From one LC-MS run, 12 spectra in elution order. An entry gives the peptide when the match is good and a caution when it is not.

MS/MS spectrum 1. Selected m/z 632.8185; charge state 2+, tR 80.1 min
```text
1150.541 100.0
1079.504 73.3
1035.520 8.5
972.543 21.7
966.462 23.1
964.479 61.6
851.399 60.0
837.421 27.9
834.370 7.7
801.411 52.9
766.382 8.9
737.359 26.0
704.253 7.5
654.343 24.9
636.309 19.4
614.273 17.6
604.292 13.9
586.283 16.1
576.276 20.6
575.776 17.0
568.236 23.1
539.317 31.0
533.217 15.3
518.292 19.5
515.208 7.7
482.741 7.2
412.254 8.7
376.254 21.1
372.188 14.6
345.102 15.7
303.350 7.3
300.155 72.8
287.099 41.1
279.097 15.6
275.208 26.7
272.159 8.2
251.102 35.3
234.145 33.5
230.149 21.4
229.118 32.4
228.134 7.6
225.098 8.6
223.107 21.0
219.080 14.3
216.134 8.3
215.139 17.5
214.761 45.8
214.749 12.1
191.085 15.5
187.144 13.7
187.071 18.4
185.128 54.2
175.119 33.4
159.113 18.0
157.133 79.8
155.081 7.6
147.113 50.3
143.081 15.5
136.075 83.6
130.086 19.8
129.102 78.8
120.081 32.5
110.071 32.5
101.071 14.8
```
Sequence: IADYFDYTKK with an M+1 precursor [confident]
PTMs: none; Elemental formula: C60H86N12O18; Calculated mass: 1262.6183 Da; Bond coverage: 9 of 9
Ions assigned:
```text
1150.541 100.0 y9
1079.504 73.3 y8
1035.520 8.5 ?
972.543 21.7 ?
966.462 23.1 ?
964.479 61.6 y7
851.399 60.0 ?
837.421 27.9 ?
834.370 7.7 ?
801.411 52.9 y6
766.382 8.9 ?
737.359 26.0 ?
704.253 7.5 ?
654.343 24.9 y5
636.309 19.4 ?
614.273 17.6 ?
604.292 13.9 ?
586.283 16.1 ?
576.276 20.6 y9²⁺ isotope
575.776 17.0 y9²⁺
568.236 23.1 ?
539.317 31.0 y4
533.217 15.3 ?
518.292 19.5 ?
515.208 7.7 ?
482.741 7.2 y7²⁺
412.254 8.7 ?
376.254 21.1 y3
372.188 14.6 ?
345.102 15.7 ?
303.350 7.3 ?
300.155 72.8 b3
287.099 41.1 ?
279.097 15.6 DY internal
275.208 26.7 y2
272.159 8.2 a3
251.102 35.3 DY-CO internal
234.145 33.5 ?
230.149 21.4 TK internal
229.118 32.4 ?
228.134 7.6 ?
225.098 8.6 ?
223.107 21.0 ?
219.080 14.3 ?
216.134 8.3 ?
215.139 17.5 ?
214.761 45.8 ?
214.749 12.1 ?
191.085 15.5 ?
187.144 13.7 ?
187.071 18.4 AD internal
185.128 54.2 b2
175.119 33.4 ?
159.113 18.0 ?
157.133 79.8 a2
155.081 7.6 ?
147.113 50.3 y1
143.081 15.5 ?
136.075 83.6 imm(Y)
130.086 19.8 y1-NH3
129.102 78.8 y1-H2O
120.081 32.5 imm(F)
110.071 32.5 ?
101.071 14.8 ?
```

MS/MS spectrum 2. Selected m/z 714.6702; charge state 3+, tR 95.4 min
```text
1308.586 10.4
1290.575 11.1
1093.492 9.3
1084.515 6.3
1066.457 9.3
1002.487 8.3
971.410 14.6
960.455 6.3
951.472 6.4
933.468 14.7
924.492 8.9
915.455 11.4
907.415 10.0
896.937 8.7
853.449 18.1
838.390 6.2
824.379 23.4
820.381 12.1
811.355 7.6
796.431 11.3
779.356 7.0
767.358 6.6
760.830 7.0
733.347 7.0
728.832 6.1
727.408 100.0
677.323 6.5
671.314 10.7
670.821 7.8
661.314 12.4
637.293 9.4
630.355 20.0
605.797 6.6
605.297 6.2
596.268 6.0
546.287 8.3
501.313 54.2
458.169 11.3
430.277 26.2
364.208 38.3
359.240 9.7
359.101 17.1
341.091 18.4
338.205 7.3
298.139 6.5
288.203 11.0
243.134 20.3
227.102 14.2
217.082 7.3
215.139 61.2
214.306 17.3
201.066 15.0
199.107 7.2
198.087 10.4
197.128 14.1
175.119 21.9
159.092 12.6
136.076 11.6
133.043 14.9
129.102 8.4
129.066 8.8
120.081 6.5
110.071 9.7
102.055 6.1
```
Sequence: unidentified

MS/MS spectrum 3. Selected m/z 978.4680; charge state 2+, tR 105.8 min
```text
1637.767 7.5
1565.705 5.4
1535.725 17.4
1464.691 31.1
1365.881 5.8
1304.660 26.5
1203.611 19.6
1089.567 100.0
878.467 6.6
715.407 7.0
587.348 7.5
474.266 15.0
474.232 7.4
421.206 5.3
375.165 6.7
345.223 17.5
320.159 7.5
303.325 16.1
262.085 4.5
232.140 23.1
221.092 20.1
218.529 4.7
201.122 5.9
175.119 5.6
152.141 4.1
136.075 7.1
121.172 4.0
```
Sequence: GYVVAC(cam)SNPEYQLEIGR with an M+1 precursor [fairly confident]
PTMs: carbamidomethylation on C6; Elemental formula: C85H131N23O28S; Calculated mass: 1953.9255 Da; Bond coverage: 9 of 16
Ions assigned:
```text
1637.767 7.5 ?
1565.705 5.4 ?
1535.725 17.4 ?
1464.691 31.1 ?
1365.881 5.8 ?
1304.660 26.5 ?
1203.611 19.6 ?
1089.567 100.0 ?
878.467 6.6 y7
715.407 7.0 y6
587.348 7.5 y5
474.266 15.0 y4
474.232 7.4 ?
421.206 5.3 ?
375.165 6.7 ?
345.223 17.5 y3
320.159 7.5 b3
303.325 16.1 ?
262.085 4.5 ?
232.140 23.1 y2
221.092 20.1 b2
218.529 4.7 ?
201.122 5.9 ?
175.119 5.6 y1
152.141 4.1 ?
136.075 7.1 imm(Y)
121.172 4.0 ?
```

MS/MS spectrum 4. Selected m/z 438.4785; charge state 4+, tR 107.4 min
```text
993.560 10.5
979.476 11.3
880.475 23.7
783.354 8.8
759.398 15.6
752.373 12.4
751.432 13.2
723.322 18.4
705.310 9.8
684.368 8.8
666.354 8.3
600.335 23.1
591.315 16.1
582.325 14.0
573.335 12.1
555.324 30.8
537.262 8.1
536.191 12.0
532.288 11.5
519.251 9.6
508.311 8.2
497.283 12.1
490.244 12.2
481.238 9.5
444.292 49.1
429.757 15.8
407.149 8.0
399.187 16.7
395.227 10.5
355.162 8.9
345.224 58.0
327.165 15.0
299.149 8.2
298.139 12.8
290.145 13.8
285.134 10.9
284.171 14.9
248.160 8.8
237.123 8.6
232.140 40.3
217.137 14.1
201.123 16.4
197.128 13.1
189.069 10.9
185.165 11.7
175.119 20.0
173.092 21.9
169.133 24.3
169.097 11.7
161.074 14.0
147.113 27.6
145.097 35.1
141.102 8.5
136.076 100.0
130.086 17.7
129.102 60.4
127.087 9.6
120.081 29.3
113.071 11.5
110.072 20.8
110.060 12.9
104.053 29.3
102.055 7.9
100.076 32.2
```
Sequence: ATGDSIKVPVGEEVLGR and an aluminium ion in place of three protons (+23.958 Da), position not fixed by the fragments [fairly confident]
Ions assigned:
```text
993.560 10.5 ?
979.476 11.3 y9
880.475 23.7 ?
783.354 8.8 y7
759.398 15.6 ?
752.373 12.4 ?
751.432 13.2 ?
723.322 18.4 ?
705.310 9.8 ?
684.368 8.8 ?
666.354 8.3 ?
600.335 23.1 ?
591.315 16.1 ?
582.325 14.0 ?
573.335 12.1 ?
555.324 30.8 ?
537.262 8.1 ?
536.191 12.0 PVGEE(al) internal
532.288 11.5 ?
519.251 9.6 ?
508.311 8.2 ?
497.283 12.1 ?
490.244 12.2 y9²⁺
481.238 9.5 y9-H2O²⁺
444.292 49.1 y4
429.757 15.8 ?
407.149 8.0 ?
399.187 16.7 ?
395.227 10.5 ?
355.162 8.9 y6-NH3²⁺
345.224 58.0 y3
327.165 15.0 ?
299.149 8.2 y5²⁺
298.139 12.8 ?
290.145 13.8 y5-H2O²⁺
285.134 10.9 ?
284.171 14.9 ?
248.160 8.8 ?
237.123 8.6 ?
232.140 40.3 y2
217.137 14.1 ?
201.123 16.4 ?
197.128 13.1 ?
189.069 10.9 ?
185.165 11.7 ?
175.119 20.0 y1
173.092 21.9 b2
169.133 24.3 ?
169.097 11.7 ?
161.074 14.0 ?
147.113 27.6 ?
145.097 35.1 a2
141.102 8.5 ?
136.076 100.0 ?
130.086 17.7 ?
129.102 60.4 ?
127.087 9.6 ?
120.081 29.3 ?
113.071 11.5 ?
110.072 20.8 ?
110.060 12.9 ?
104.053 29.3 ?
102.055 7.9 imm(E)
100.076 32.2 ?
```

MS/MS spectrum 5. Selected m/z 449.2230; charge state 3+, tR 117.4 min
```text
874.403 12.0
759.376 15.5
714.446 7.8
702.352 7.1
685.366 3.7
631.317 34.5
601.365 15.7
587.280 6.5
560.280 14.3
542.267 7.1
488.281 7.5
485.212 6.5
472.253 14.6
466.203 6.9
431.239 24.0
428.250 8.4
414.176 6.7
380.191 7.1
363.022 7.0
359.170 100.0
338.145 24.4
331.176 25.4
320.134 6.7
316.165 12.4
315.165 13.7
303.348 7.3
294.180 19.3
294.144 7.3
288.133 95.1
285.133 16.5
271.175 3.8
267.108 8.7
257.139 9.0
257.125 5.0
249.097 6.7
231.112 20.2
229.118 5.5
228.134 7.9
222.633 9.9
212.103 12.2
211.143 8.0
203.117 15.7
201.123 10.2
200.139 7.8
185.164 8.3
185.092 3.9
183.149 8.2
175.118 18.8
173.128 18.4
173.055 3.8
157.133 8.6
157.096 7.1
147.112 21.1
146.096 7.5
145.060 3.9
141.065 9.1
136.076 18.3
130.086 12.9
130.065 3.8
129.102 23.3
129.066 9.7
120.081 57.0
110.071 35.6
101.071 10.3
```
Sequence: (+26)-FGGAIDGAAEHFK [fairly confident]
PTMs: an acetaldehyde adduct on the N-terminus; Calculated mass: 1344.6462 Da; Bond coverage: 11 of 12
Ions assigned:
```text
874.403 12.0 y8
759.376 15.5 y7
714.446 7.8 ?
702.352 7.1 y6
685.366 3.7 ?
631.317 34.5 y5
601.365 15.7 ?
587.280 6.5 b6
560.280 14.3 y4
542.267 7.1 y4-H2O
488.281 7.5 ?
485.212 6.5 AEHF internal
472.253 14.6 b5
466.203 6.9 ?
431.239 24.0 y3
428.250 8.4 ?
414.176 6.7 EHF internal
380.191 7.1 y7²⁺
363.022 7.0 ?
359.170 100.0 b4
338.145 24.4 AEH internal
331.176 25.4 a4
320.134 6.7 AEH-H2O internal
316.165 12.4 y5²⁺
315.165 13.7 ?
303.348 7.3 ?
294.180 19.3 y2
294.144 7.3 ?
288.133 95.1 b3
285.133 16.5 HF internal
271.175 3.8 ?
267.108 8.7 EH internal
257.139 9.0 HF-CO internal
257.125 5.0 ?
249.097 6.7 EH-H2O internal
231.112 20.2 b2
229.118 5.5 ID internal
228.134 7.9 ?
222.633 9.9 ?
212.103 12.2 ?
211.143 8.0 ?
203.117 15.7 a2
201.123 10.2 ID-CO internal
200.139 7.8 ?
185.164 8.3 ?
185.092 3.9 ?
183.149 8.2 ?
175.118 18.8 ?
173.128 18.4 ?
173.055 3.8 DG internal
157.133 8.6 ?
157.096 7.1 ?
147.112 21.1 y1
146.096 7.5 a1
145.060 3.9 DG-CO internal
141.065 9.1 ?
136.076 18.3 ?
130.086 12.9 y1-NH3
130.065 3.8 ?
129.102 23.3 y1-H2O
129.066 9.7 GA internal
120.081 57.0 imm(F)
110.071 35.6 imm(H)
101.071 10.3 GA-CO internal
```

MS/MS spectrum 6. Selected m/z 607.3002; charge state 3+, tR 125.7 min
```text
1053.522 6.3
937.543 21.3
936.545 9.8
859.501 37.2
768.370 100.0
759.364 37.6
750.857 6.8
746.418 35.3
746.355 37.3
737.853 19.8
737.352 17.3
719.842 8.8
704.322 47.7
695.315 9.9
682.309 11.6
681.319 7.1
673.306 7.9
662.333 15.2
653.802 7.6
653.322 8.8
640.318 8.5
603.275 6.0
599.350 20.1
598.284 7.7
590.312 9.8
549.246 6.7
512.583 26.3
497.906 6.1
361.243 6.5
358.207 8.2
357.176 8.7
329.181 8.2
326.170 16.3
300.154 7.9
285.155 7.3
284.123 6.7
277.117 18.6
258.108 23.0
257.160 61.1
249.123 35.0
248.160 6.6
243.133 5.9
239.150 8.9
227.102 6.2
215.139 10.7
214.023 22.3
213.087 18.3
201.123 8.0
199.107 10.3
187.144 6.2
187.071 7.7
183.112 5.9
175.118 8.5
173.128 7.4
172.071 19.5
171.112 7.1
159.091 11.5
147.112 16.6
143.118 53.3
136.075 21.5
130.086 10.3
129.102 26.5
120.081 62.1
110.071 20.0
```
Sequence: no confident match

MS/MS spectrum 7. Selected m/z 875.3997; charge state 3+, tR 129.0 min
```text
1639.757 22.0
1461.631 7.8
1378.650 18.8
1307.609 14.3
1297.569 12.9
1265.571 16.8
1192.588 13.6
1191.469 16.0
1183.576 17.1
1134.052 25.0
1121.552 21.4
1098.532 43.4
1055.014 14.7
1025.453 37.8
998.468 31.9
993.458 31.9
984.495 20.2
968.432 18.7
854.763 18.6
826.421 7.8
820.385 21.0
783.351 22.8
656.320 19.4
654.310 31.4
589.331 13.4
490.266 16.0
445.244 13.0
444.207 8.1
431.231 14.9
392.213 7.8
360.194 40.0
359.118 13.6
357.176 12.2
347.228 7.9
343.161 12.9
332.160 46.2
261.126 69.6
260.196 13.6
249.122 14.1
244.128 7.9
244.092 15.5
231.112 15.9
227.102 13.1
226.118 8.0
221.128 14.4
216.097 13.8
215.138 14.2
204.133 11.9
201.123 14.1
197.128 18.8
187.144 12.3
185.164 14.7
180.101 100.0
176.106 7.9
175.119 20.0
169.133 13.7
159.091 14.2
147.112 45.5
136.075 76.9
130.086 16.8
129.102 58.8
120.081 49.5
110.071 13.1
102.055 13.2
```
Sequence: FTTIMLDNEVYGNTGGQESGM(diox)SIK [tentative]
Ions assigned:
```text
1639.757 22.0 ?
1461.631 7.8 ?
1378.650 18.8 ?
1307.609 14.3 ?
1297.569 12.9 y13
1265.571 16.8 ?
1192.588 13.6 ?
1191.469 16.0 ?
1183.576 17.1 ?
1134.052 25.0 ?
1121.552 21.4 ?
1098.532 43.4 ?
1055.014 14.7 ?
1025.453 37.8 y10
998.468 31.9 ?
993.458 31.9 ?
984.495 20.2 ?
968.432 18.7 y9
854.763 18.6 ?
826.421 7.8 ?
820.385 21.0 ?
783.351 22.8 y7
656.320 19.4 ?
654.310 31.4 y6
589.331 13.4 ?
490.266 16.0 ?
445.244 13.0 b4-H2O
444.207 8.1 ?
431.231 14.9 ?
392.213 7.8 ?
360.194 40.0 ?
359.118 13.6 DNE internal
357.176 12.2 ?
347.228 7.9 y3
343.161 12.9 LDN internal
332.160 46.2 b3-H2O
261.126 69.6 ?
260.196 13.6 y2
249.122 14.1 b2
244.128 7.9 ?
244.092 15.5 ?
231.112 15.9 b2-H2O
227.102 13.1 ?
226.118 8.0 ?
221.128 14.4 a2
216.097 13.8 TGG internal
215.138 14.2 ?
204.133 11.9 ?
201.123 14.1 ?
197.128 18.8 ?
187.144 12.3 ?
185.164 14.7 ?
180.101 100.0 ?
176.106 7.9 ?
175.119 20.0 ?
169.133 13.7 ?
159.091 14.2 ?
147.112 45.5 y1
136.075 76.9 imm(Y)
130.086 16.8 y1-NH3
129.102 58.8 y1-H2O
120.081 49.5 imm(F)
110.071 13.1 ?
102.055 13.2 imm(E)
```

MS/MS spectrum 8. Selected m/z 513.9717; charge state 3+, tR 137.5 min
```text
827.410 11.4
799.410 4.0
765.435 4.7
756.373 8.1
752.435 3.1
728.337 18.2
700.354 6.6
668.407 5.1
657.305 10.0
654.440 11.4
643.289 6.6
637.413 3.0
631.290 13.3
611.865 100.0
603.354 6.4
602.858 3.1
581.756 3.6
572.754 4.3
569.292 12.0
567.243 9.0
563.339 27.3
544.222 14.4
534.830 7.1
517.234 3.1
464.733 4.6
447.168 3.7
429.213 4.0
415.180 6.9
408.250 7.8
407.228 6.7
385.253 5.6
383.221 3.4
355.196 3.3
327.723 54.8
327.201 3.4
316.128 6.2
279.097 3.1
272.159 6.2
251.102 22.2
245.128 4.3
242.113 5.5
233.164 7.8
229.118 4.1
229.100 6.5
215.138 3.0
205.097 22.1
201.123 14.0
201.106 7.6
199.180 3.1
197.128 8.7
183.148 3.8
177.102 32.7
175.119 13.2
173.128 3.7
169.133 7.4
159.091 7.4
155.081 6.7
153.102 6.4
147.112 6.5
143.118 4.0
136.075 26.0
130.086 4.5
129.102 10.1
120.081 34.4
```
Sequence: GFLPGSLVDVR(me)PIR [fairly confident]
PTMs: methylation on R11; Elemental formula: C71H118N20O18; Calculated mass: 1538.8933 Da; Bond coverage: 7 of 13
Ions assigned:
```text
827.410 11.4 ?
799.410 4.0 ?
765.435 4.7 ?
756.373 8.1 ?
752.435 3.1 y6-NH3
728.337 18.2 ?
700.354 6.6 ?
668.407 5.1 y12²⁺
657.305 10.0 ?
654.440 11.4 y5
643.289 6.6 ?
637.413 3.0 y5-NH3
631.290 13.3 ?
611.865 100.0 y11²⁺
603.354 6.4 y11-NH3²⁺
602.858 3.1 y11-H2O²⁺
581.756 3.6 ?
572.754 4.3 ?
569.292 12.0 PGSLVD internal
567.243 9.0 ?
563.339 27.3 y10²⁺
544.222 14.4 ?
534.830 7.1 y9²⁺
517.234 3.1 ?
464.733 4.6 ?
447.168 3.7 ?
429.213 4.0 ?
415.180 6.9 ?
408.250 7.8 ?
407.228 6.7 ?
385.253 5.6 y3
383.221 3.4 ?
355.196 3.3 LPGS internal
327.723 54.8 y5²⁺
327.201 3.4 ?
316.128 6.2 ?
279.097 3.1 ?
272.159 6.2 ?
251.102 22.2 ?
245.128 4.3 ?
242.113 5.5 PGS internal
233.164 7.8 ?
229.118 4.1 ?
229.100 6.5 ?
215.138 3.0 ?
205.097 22.1 b2
201.123 14.0 SL internal
201.106 7.6 ?
199.180 3.1 ?
197.128 8.7 ?
183.148 3.8 ?
177.102 32.7 a2
175.119 13.2 y1
173.128 3.7 SL-CO internal
169.133 7.4 ?
159.091 7.4 ?
155.081 6.7 PG internal
153.102 6.4 ?
147.112 6.5 ?
143.118 4.0 ?
136.075 26.0 ?
130.086 4.5 ?
129.102 10.1 ?
120.081 34.4 imm(F)
```

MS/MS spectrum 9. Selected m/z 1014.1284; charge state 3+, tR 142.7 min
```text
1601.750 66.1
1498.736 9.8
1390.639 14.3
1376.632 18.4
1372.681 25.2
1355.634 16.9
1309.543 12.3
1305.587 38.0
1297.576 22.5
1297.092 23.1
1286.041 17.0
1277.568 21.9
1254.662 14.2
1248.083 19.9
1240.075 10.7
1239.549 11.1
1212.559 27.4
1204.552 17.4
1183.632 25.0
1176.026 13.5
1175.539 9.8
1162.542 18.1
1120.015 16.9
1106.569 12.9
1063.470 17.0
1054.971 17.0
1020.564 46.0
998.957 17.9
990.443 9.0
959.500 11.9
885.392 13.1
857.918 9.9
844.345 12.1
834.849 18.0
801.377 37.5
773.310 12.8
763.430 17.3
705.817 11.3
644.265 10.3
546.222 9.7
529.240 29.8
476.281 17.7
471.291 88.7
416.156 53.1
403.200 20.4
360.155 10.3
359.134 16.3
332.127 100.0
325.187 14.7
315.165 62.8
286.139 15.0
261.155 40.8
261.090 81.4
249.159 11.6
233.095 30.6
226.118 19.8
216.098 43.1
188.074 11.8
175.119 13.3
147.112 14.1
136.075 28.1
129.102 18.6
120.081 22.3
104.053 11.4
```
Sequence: MEAVDAGQIEGGLPFDGSSIENWQPINK + a calcium ion in place of two protons (+37.947 Da) (site open) [tentative]
Ions assigned:
```text
1601.750 66.1 ?
1498.736 9.8 ?
1390.639 14.3 y26²⁺
1376.632 18.4 ?
1372.681 25.2 y12
1355.634 16.9 ?
1309.543 12.3 b13
1305.587 38.0 y24²⁺
1297.576 22.5 ?
1297.092 23.1 ?
1286.041 17.0 ?
1277.568 21.9 ?
1254.662 14.2 ?
1248.083 19.9 y23²⁺
1240.075 10.7 ?
1239.549 11.1 ?
1212.559 27.4 y22²⁺
1204.552 17.4 ?
1183.632 25.0 ?
1176.026 13.5 ?
1175.539 9.8 y21-NH3²⁺
1162.542 18.1 ?
1120.015 16.9 y20²⁺
1106.569 12.9 ?
1063.470 17.0 y19²⁺
1054.971 17.0 y19-NH3²⁺
1020.564 46.0 ?
998.957 17.9 ?
990.443 9.0 ?
959.500 11.9 ?
885.392 13.1 ?
857.918 9.9 ?
844.345 12.1 ?
834.849 18.0 ?
801.377 37.5 ?
773.310 12.8 ?
763.430 17.3 ?
705.817 11.3 ?
644.265 10.3 ?
546.222 9.7 b5
529.240 29.8 ?
476.281 17.7 ?
471.291 88.7 y4
416.156 53.1 ?
403.200 20.4 ?
360.155 10.3 PFD internal
359.134 16.3 ?
332.127 100.0 b3
325.187 14.7 PIN internal
315.165 62.8 ?
286.139 15.0 AVD internal
261.155 40.8 y2
261.090 81.4 b2
249.159 11.6 ?
233.095 30.6 a2
226.118 19.8 QP internal
216.098 43.1 ?
188.074 11.8 ?
175.119 13.3 ?
147.112 14.1 y1
136.075 28.1 ?
129.102 18.6 y1-H2O
120.081 22.3 imm(F)
104.053 11.4 imm(M)
```

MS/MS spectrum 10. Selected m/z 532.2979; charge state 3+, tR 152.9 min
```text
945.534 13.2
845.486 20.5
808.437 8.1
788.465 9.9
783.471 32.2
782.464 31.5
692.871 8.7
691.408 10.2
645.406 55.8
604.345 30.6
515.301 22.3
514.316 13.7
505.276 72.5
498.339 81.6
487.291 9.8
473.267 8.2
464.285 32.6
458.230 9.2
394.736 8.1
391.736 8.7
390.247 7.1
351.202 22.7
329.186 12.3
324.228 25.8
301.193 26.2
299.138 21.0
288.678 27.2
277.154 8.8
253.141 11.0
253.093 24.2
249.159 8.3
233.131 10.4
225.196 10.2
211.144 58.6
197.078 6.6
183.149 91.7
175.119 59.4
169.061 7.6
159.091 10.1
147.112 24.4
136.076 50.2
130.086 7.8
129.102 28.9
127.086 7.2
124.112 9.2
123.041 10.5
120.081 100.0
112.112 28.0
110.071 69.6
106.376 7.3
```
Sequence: (+26)-LALYYYHFPLLR [fairly confident]
PTMs: an acetaldehyde adduct on the N-terminus; Calculated mass: 1593.8708 Da; Bond coverage: 8 of 11
Ions assigned:
```text
945.534 13.2 y7
845.486 20.5 ?
808.437 8.1 ?
788.465 9.9 ?
783.471 32.2 ?
782.464 31.5 y6
692.871 8.7 y10²⁺
691.408 10.2 ?
645.406 55.8 y5
604.345 30.6 ?
515.301 22.3 ?
514.316 13.7 ?
505.276 72.5 ?
498.339 81.6 y4
487.291 9.8 b4
473.267 8.2 y7²⁺
464.285 32.6 ?
458.230 9.2 ?
394.736 8.1 ?
391.736 8.7 y6²⁺
390.247 7.1 ?
351.202 22.7 ?
329.186 12.3 ?
324.228 25.8 b3
301.193 26.2 ?
299.138 21.0 ?
288.678 27.2 ?
277.154 8.8 LY internal
253.141 11.0 ?
253.093 24.2 ?
249.159 8.3 LY-CO internal
233.131 10.4 ?
225.196 10.2 ?
211.144 58.6 b2
197.078 6.6 ?
183.149 91.7 a2
175.119 59.4 y1
169.061 7.6 ?
159.091 10.1 ?
147.112 24.4 ?
136.076 50.2 imm(Y)
130.086 7.8 ?
129.102 28.9 ?
127.086 7.2 ?
124.112 9.2 ?
123.041 10.5 ?
120.081 100.0 imm(F)
112.112 28.0 a1
110.071 69.6 imm(H)
106.376 7.3 ?
```

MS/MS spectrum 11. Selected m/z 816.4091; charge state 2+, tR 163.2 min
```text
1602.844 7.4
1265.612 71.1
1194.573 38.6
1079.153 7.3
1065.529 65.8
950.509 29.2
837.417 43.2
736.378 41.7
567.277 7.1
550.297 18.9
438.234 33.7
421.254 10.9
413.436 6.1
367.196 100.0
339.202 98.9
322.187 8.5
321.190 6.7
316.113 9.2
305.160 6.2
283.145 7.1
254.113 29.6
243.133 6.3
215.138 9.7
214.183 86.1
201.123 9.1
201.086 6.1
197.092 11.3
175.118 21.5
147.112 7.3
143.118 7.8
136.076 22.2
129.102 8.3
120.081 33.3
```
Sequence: VN(-nh3)GIAEDLTWEVFR [leaning]
Ions assigned:
```text
1602.844 7.4 ?
1265.612 71.1 y10
1194.573 38.6 y9
1079.153 7.3 ?
1065.529 65.8 y8
950.509 29.2 y7
837.417 43.2 y6
736.378 41.7 y5
567.277 7.1 b6
550.297 18.9 y4
438.234 33.7 b5
421.254 10.9 y3
413.436 6.1 ?
367.196 100.0 b4
339.202 98.9 a4
322.187 8.5 y2
321.190 6.7 ?
316.113 9.2 AED internal
305.160 6.2 y2-NH3
283.145 7.1 ?
254.113 29.6 b3
243.133 6.3 ?
215.138 9.7 LT internal
214.183 86.1 ?
201.123 9.1 ?
201.086 6.1 AE internal
197.092 11.3 b2
175.118 21.5 y1
147.112 7.3 ?
143.118 7.8 ?
136.076 22.2 ?
129.102 8.3 ?
120.081 33.3 imm(F)
```

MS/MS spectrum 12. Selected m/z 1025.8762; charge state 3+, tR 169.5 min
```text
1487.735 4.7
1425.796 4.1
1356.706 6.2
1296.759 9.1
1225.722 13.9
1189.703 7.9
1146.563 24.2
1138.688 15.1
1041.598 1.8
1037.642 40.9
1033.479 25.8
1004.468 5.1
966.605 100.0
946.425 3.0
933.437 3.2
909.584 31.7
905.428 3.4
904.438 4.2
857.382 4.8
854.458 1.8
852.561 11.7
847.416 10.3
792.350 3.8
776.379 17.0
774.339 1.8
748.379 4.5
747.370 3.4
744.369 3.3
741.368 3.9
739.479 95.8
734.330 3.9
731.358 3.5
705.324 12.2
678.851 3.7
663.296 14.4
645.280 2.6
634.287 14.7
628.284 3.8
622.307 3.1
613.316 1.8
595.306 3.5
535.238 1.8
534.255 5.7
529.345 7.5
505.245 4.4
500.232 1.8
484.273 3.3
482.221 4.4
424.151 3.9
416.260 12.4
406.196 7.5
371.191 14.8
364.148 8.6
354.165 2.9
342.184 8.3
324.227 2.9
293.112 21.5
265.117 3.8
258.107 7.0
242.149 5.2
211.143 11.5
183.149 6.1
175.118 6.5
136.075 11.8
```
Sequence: none found

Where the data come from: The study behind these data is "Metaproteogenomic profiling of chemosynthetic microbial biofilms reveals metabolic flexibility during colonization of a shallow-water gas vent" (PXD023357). The sample: organism: microbial mat metagenome (Epsilon- and Gammaproteobacteria); material: filamentous microbial biofilm; setting: shallow-water marine gas vent, about 3 m depth; extract: total protein, Laemmli buffer and urea, in-gel trypsin digest; method: label-free nanoLC-MS/MS, C18, Q Exactive HF, data-dependent acquisition. The sample was digested using trypsin.